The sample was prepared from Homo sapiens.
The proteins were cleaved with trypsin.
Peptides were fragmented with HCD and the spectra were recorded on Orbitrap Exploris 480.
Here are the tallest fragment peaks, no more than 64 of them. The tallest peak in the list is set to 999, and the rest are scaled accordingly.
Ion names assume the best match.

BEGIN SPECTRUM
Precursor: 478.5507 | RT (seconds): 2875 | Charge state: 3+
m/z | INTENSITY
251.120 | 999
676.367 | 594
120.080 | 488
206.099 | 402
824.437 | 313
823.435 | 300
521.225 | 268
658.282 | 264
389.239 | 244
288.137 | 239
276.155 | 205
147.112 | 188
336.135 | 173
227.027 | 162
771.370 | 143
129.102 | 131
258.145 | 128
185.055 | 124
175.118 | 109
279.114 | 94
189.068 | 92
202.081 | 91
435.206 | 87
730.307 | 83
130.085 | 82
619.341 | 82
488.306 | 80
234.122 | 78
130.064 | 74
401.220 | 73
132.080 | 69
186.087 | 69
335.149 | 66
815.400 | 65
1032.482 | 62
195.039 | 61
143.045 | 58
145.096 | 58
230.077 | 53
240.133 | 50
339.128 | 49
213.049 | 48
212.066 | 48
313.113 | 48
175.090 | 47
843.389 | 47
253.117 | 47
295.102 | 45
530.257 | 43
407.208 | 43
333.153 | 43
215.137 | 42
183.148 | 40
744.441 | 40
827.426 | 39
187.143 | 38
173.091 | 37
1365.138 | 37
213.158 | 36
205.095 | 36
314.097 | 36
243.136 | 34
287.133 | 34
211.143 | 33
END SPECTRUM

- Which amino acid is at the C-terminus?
  Arginine, R.

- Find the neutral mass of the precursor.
  Result 1432.630 Da; calc: (m/z − 1.00728) × 3.

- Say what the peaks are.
  175.118 (y1+) | 335.149 (y2+) | 521.225 (y3+) | 658.282 (y4+) | 771.370 (y5+) | 1032.482 (y7+) | 230.077 (b2+) | 212.066 (b2-H2O+) | 213.049 (b2-NH3+) | 313.113 (b3-H2O+) | 314.097 (b3-NH3+) | 202.081 (a2+) | 287.133 (int(NTA)) | 333.153 (int(ANF)) | 120.080 (imm(F))

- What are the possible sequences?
  DNTANFLHWC(+57.02)R (very strong)
Probable second peptide in the scan: MFGMVLEK/2 at m/z 477.74, with 147.112 (y1+) | 276.155 (y2+) | 279.114 (b2+) | 336.135 (b3+) | 389.239 (y3+) | 488.306 (y4+) | 676.367 (y6+) | 823.435 (y7+)